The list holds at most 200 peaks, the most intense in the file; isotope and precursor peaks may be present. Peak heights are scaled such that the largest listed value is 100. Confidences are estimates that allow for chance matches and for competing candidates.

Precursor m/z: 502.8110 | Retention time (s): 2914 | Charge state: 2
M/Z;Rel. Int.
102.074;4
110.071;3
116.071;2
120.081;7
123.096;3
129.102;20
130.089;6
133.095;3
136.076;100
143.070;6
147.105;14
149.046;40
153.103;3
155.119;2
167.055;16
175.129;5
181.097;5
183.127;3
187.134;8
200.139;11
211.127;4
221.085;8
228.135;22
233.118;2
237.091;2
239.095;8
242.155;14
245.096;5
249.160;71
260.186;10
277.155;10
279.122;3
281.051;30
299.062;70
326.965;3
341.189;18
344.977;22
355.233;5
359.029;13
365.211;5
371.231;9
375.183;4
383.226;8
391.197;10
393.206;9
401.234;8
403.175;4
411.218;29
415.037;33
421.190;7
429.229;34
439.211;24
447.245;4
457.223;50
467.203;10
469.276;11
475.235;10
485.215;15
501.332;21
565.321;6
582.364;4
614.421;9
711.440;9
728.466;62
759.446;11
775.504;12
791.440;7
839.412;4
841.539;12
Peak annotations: y5 at 614.421, y6 +N at 728.466, b2 +YI at 277.155, b3 +N at 391.197, y1-H2O at 129.102, y3-NH3 at 371.231, y6-NH3 at 711.440, a2 at 249.160, int ILQ at 355.233, int NILQ at 469.276, imm Y at 136.076
Best candidate: YINILQLK
Est. probability: 85%
Modifications: none
Formula: C48H81N11O12
Theoretical neutral mass: 1003.6066 Da
Precursor error: +0.8 ppm
Cleavages seen: 2 of 7
Neutral mass: 1003.607 Da

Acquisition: Enzyme used for proteolysis: trypsin.